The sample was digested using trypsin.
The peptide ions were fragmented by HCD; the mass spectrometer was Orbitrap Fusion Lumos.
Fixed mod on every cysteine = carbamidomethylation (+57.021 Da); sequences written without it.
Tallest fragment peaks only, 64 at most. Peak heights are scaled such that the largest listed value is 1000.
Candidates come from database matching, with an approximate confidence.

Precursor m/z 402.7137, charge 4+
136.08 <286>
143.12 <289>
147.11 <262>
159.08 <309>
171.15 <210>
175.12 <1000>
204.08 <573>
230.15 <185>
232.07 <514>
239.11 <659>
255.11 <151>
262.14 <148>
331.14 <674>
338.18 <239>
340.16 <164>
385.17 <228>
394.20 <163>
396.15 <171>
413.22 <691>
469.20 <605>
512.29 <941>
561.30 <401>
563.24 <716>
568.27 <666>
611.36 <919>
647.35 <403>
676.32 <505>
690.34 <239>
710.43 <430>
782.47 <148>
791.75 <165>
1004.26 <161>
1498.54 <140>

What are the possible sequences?
THTEVVCAVVVTHR
Est. probability: 99%
Runners-up: none in contention

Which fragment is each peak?
175.12 = y1, 204.08 = CA-CO internal, 232.07 = CA internal, 239.11 = b2, 331.14 = VCA internal, 338.18 = VTH internal, 340.16 = b3, 413.22 = y3, 469.20 = b4, 512.29 = y4, 568.27 = b5, 611.36 = y5, 710.43 = y6

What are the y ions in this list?
y1, y3, y4, y5 and y6.

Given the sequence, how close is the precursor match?
A theoretical m/z of 402.7135 puts the error at +0.5 ppm.

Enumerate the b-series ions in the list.
b2, b3, b4 and b5.